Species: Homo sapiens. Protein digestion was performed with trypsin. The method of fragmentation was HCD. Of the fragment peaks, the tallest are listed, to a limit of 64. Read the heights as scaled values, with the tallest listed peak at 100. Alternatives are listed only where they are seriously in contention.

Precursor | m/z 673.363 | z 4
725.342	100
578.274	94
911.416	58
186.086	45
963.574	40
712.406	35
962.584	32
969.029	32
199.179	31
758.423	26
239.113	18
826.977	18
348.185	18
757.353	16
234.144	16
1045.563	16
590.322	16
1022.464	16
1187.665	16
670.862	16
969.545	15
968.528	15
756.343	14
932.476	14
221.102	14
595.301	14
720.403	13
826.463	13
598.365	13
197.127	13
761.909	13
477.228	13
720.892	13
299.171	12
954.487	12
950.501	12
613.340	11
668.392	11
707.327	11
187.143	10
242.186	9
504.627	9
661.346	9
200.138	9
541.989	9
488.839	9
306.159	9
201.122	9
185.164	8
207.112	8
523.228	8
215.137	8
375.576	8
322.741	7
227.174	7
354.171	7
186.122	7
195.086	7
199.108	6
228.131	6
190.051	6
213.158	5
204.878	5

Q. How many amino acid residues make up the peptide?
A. A total of 22 residues.

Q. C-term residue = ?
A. Lysine, K.

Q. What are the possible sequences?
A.
1. ANIKWVKENKEVVLQWFTENSK - confident

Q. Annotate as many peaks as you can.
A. 234.144: y2 | 348.185: y3 | 477.228: y4 | 578.274: y5 | 725.342: y6 | 911.416: y7 | 186.086: b2 | 299.171: b3 | 613.340: b5 | 712.406: b6 | 969.545: b8 | 670.862: b11 2+ | 720.403: b12 2+ | 826.463: b14 2+ | 707.327: y6-H2O | 354.171: y6-H2O 2+ | 1022.464: y8-NH3 | 185.164: int. VL-CO | 200.138: int. NI-CO | 213.158: int. VL | 228.131: int. NI | 242.186: int. IK